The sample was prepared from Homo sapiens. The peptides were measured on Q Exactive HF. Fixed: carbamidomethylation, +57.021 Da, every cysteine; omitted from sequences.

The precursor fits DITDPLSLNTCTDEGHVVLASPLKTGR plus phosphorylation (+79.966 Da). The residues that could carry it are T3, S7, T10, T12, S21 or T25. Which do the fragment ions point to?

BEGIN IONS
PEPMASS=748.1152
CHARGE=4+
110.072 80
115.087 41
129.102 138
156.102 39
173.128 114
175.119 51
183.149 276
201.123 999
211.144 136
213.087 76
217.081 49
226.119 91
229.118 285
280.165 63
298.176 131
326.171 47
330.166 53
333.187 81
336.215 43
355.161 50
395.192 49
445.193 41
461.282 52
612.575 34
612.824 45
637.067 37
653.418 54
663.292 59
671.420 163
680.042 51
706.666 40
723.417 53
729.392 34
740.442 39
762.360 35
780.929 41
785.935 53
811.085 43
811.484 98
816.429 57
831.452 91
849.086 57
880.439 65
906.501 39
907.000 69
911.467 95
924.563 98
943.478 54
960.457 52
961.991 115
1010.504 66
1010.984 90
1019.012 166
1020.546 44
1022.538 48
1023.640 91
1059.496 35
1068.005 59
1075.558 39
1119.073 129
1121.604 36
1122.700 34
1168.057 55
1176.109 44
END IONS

Modification at S21 explains y3 at 333.187, y4 at 461.282 and y6 at 671.420; modification at T25 does not. It is S21, and not T12, that fits y9 at 1022.538 and y10 at 1121.604. S21 accounts for y16(2+) at 880.439, y17(2+) at 960.457 and y9 at 1022.538, which T10 cannot do. The site is S21, that is, DITDPLSLNTCTDEGHVVLAS[Phospho]PLKTGR.

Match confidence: 99%
Peak identities:
a2: 201.123
b2: 229.118
int(PL-28): 183.149
y19-98(2+): 1019.012
y6: 671.420
int(PL): 211.144
int(PLS): 298.176
y21-98(2+): 1119.073
y18-98(2+): 961.991
y9-98: 924.563
y8-98: 811.484
y17-98(2+): 911.467
y16-98(2+): 831.452
y18(2+): 1010.984
y3: 333.187
imm(H): 110.072
int(DP): 213.087
y16(2+): 880.439
int(PLS-18): 280.165
y19(2+): 1068.005
y23(3+): 849.086
y21(2+): 1168.057
b3: 330.166
y14-98(2+): 723.417
y4: 461.282
y17(2+): 960.457
y1: 175.119
int(TD): 217.081
y9: 1022.538
int(DPL): 326.171
y6(2+): 336.215
b4: 445.193
y15-98(2+): 780.929
y20-98(2+): 1075.558
y7-98: 740.442
y10: 1121.604
y19-17(2+): 1059.496
y11-98: 1122.700